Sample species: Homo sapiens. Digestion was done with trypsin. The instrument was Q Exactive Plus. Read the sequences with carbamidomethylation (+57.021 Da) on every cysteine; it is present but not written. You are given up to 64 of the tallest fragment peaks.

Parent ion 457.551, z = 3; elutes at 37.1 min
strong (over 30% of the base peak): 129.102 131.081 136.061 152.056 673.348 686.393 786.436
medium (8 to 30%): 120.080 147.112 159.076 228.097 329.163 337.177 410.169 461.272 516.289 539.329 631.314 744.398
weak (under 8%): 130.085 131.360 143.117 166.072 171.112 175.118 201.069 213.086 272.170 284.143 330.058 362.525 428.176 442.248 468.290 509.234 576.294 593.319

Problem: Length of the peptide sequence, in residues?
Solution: It has 12 residues.

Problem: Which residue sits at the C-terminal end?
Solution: Lysine, i.e. K.

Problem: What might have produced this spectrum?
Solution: SAS[+79.9663]MKLPDNTVK
Match probability: 95%
Not ruled out: n/a

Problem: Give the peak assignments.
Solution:
- 129.102: y1-H2O
- 130.085: y1-NH3
- 131.081: a2
- 147.112: y1
- 159.076: b2
- 228.097: b3-H3PO4
- 337.177: y6++
- 428.176: internal PDNT
- 461.272: y4
- 576.294: y5
- 593.319: y11-H3PO4++
- 673.348: y6
- 786.436: y7

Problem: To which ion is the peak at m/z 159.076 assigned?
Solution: The m/z 159.076 peak is b2, meaning the first 2 residues (SA), charge 1+.

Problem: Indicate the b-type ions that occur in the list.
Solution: b2.

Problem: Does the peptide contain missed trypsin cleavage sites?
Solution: Missed sites: 1, after K5.

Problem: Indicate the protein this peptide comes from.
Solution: Ladinin-1 (LAD1, O00515), residues 392 to 403.